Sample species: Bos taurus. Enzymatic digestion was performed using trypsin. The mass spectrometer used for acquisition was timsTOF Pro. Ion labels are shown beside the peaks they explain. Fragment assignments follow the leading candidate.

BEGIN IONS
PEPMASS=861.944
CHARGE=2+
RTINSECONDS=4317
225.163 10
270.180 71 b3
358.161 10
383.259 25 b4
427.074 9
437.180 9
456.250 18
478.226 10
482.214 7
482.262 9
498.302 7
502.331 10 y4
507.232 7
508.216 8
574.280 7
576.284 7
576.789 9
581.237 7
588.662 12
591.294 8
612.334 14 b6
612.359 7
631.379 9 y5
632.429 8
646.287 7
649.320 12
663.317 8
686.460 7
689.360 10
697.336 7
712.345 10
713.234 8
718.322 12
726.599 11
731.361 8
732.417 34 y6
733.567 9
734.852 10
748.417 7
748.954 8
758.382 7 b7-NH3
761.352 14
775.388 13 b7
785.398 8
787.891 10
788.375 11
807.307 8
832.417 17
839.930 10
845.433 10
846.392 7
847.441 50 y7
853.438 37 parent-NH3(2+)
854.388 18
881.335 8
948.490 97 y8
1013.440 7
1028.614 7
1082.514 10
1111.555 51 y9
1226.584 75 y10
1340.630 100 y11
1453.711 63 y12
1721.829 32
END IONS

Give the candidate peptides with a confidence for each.
GVIINDYTDTETLLR (99%)